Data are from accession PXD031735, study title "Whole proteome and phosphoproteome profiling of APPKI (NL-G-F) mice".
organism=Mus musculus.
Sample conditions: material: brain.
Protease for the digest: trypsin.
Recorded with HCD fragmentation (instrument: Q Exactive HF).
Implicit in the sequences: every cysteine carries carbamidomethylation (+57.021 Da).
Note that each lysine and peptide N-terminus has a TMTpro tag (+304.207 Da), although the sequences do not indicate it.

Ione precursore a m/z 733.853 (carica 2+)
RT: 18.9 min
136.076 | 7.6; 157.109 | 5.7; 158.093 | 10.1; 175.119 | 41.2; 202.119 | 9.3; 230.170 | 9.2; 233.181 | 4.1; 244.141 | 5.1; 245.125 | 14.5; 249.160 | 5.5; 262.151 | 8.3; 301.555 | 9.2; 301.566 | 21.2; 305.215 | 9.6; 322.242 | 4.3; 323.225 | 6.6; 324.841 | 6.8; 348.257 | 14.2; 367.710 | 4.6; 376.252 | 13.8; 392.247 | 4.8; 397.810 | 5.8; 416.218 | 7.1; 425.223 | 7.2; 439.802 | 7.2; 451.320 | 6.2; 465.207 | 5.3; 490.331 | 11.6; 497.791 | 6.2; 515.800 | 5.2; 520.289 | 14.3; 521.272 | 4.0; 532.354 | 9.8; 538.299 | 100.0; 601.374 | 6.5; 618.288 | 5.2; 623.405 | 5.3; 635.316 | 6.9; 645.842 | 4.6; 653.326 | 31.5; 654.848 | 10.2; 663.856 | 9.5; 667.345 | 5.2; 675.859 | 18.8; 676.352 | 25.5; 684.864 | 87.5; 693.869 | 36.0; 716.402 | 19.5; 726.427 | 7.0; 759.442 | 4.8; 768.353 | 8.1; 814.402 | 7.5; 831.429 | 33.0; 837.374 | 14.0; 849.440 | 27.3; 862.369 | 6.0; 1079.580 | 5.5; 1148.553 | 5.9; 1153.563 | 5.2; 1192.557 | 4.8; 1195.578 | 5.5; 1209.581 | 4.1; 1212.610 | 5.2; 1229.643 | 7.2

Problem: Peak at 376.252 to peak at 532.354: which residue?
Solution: Gap of 156.102 observed, consistent with residue mass 156.101 for arginine (R).

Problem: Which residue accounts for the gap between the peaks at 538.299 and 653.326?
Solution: The peaks are 115.027 apart, matching aspartate (D) with residue mass 115.027.

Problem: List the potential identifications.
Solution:
1) ARS(ph)DDYLSR (confidence 99%)

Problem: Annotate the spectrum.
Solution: {"Y immonium": 136.08, "y1-H2O+": 157.11, "y1-NH3+": 158.09, "y1+": 175.12, "y2-H2O+": 244.14, "y2-NH3+": 245.13, "y2+": 262.15, "cleaved tag": 305.22, "a1+": 348.26, "b1+": 376.25, "b5-H3PO4++": 416.22, "b5++": 465.21, "y4-H2O+": 520.29, "y4-NH3+": 521.27, "b2+": 532.35, "y4+": 538.30, "b3-H3PO4+": 601.37, "y5-H2O+": 635.32, "y5+": 653.33, "prec-H3PO4++": 684.86, "b4-H3PO4+": 716.40, "y6+": 768.35, "b5-H3PO4+": 831.43, "y7-H3PO4+": 837.37}

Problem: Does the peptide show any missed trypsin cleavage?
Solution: No cut occurred after R2, so the count is 1.

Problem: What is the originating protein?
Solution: Rho GTPase-activating protein 23 (Arhgap23, Q69ZH9), residues 349 to 357.